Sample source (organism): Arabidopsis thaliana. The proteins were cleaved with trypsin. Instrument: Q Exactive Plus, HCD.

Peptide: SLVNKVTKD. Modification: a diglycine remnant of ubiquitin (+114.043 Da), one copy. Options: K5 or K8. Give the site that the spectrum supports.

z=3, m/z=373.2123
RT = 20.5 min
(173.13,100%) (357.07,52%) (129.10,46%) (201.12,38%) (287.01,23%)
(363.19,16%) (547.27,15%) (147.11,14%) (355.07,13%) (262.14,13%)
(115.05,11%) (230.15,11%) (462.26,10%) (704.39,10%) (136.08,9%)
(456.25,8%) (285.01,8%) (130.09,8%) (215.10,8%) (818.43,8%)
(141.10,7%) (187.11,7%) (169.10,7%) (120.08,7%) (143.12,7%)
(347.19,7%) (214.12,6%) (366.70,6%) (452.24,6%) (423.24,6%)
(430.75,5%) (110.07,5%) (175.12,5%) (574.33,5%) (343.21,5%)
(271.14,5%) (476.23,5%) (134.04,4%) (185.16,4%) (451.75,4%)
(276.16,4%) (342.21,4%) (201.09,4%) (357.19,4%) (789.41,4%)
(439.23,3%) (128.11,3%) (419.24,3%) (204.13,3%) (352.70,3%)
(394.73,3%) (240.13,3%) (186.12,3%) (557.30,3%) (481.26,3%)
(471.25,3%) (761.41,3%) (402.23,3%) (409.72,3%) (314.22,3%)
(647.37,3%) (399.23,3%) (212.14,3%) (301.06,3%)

There is a fit between y2 at 262.14, y3 at 363.19 and y4 at 462.26 and K5, and none between y2 at 262.14, y3 at 363.19 and y4 at 462.26 and K8. So it is K5: SLVNK(+114.04)VTKD.

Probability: 99%
Ions assigned:
y1: 134.04
y2: 262.14
y3: 363.19
y4: 462.26
y5: 704.39
y5^2: 352.70
y6: 818.43
y6^2: 409.72
b2: 201.12
a2: 173.13
internal VNK(+114.04): 456.25
internal NK(+114.04)VT: 557.30